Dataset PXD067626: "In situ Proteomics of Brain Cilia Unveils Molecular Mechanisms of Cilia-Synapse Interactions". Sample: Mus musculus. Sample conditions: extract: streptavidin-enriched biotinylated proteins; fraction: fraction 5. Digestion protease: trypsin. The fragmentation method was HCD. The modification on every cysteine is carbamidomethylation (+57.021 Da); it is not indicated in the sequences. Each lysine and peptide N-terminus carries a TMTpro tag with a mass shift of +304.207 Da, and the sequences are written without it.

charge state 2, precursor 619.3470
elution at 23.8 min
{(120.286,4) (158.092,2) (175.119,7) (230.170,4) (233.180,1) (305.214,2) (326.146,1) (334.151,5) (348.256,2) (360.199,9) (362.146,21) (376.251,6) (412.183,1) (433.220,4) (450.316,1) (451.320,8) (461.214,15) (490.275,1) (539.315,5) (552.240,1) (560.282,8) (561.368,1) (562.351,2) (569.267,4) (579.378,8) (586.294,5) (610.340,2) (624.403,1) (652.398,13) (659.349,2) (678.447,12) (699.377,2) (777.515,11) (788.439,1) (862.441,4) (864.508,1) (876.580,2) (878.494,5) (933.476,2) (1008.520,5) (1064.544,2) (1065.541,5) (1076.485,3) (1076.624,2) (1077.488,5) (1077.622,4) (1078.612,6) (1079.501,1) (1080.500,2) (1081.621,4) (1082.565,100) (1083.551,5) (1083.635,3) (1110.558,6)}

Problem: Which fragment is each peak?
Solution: 175.119 [y1 +R], 360.199 [y3 +GQ], 586.294 [y5 +PE], 699.377 [y6 +I], 862.441 [y7 +Y], 376.251 [b1 +A], 539.315 [b2 +Y], 652.398 [b3 +I], 878.494 [b5 +PE], 158.092 [y1-NH3], 569.267 [y5-NH3], 348.256 [a1], 624.403 [a3], 610.340 [p-H2O²⁺], 305.214 [intact tag]

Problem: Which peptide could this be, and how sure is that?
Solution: AYIPEGQR - 95%

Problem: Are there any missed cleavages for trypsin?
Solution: The peptide contains none.

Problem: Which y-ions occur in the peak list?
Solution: y1, y3, y5, y6 and y7.

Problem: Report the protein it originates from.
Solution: Somatotropin (Gh1, P06880), residues 60 to 67 (other genes whose proteins hold it: 1).